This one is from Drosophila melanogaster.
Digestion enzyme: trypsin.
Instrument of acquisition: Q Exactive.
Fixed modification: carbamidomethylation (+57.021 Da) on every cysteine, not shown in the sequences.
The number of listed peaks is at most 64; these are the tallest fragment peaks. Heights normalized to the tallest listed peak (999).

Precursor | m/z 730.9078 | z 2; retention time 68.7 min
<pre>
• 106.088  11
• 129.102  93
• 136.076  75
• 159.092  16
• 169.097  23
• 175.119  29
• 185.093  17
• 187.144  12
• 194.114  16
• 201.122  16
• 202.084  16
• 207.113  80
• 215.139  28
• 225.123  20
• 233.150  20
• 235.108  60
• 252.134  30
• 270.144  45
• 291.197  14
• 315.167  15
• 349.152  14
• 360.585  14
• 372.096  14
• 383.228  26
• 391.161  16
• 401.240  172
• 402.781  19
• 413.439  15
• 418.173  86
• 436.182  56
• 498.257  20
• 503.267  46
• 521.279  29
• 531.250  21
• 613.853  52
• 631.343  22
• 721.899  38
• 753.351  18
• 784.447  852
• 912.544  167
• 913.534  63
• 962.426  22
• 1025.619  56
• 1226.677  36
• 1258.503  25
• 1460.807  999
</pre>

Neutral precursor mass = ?
1459.801 Da, i.e. (m/z − 1.00728) × 2.

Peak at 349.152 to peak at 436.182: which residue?
The gap comes to 87.030. The residue that fits is serine (S), residue mass 87.032.

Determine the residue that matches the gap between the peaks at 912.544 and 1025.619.
gap=113.075; residue=leucine or isoleucine (L/I); residue mass=113.084

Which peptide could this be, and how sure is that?
AYNSLKPLAAWAR
Assignment confidence: 90%

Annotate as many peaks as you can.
{"immonium Y": 136.076, "immonium W": 159.092, "y1": 175.119, "internal-SL": 201.122, "internal-NS": 202.084, "a2": 207.113, "b2": 235.108, "internal-NSL": 315.167, "b3": 349.152, "b4-18": 418.173, "b4": 436.182, "y4": 503.267, "b5-18": 531.250, "y11(2+)": 613.853, "prec-18(2+)": 721.899, "y7": 784.447, "y8": 912.544, "y9": 1025.619, "prec": 1460.807}